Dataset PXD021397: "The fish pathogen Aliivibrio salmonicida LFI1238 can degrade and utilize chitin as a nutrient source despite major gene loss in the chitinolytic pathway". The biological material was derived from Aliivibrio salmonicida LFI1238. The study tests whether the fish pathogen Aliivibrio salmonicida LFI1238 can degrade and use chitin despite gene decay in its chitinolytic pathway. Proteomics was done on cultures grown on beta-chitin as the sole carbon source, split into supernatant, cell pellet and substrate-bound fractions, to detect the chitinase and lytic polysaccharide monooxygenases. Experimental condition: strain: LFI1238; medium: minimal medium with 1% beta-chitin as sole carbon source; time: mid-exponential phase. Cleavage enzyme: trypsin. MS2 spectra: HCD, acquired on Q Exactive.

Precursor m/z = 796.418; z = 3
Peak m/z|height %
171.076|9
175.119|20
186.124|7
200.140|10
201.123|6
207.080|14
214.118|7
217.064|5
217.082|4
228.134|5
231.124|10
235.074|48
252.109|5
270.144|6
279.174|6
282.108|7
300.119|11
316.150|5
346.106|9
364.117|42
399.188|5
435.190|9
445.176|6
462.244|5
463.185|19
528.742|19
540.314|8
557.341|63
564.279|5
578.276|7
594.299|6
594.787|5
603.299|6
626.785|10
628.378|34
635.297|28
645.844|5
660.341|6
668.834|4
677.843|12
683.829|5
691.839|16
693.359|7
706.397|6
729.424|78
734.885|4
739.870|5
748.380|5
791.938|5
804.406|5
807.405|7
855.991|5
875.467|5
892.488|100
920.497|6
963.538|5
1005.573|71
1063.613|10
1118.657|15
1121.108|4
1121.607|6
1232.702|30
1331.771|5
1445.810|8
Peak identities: 175.119 = y1 +R, 557.341 = y5, 279.174 = y5^2, 628.378 = y6 +A, 729.424 = y7 +T, 892.488 = y8 +Y, 1005.573 = y9 +L, 1118.657 = y10 +I, 1232.702 = y11 +N, 1331.771 = y12 +V, 1445.810 = y13 +N, 791.938 = y14^2 +H, 855.991 = y15^2 +K, 235.074 = b2 +M[Oxidation]S, 364.117 = b3 +E, 463.185 = b4 +V, 528.742 = b9^2, 578.276 = b10^2 +V, 635.297 = b11^2 +N, 691.839 = b12^2 +I, 748.380 = b13^2 +L, 540.314 = y5-NH3, 875.467 = y8-NH3, 171.076 = b2-CH4SO, 217.064 = b2-H2O, 300.119 = b3-CH4SO, 346.106 = b3-H2O, 399.188 = b4-CH4SO, 445.176 = b4-H2O, 626.785 = b11-NH3^2, 739.870 = b13-NH3^2, 207.080 = a2, 435.190 = a4, 186.124 = int NV-CO, 200.140 = int NI-CO, 214.118 = int NV, 217.082 = int SE, 228.134 = int NI, 252.109 = int HN, 270.144 = int TAP, 316.150 = int SEV
Call: M[Oxidation]SEVVDKHNVNILYTAPTAIR [confident]
Modifications: oxidation on M1
Calculated monoisotopic mass: 2386.2315 Da
Cleavages seen: 15 of 20
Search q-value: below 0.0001
Protein match: Acetyl-coenzyme A synthetase (acs, B6EN99)
Protein positions: 342-362
Organism: Aliivibrio salmonicida
Neutral mass: 2386.232 Da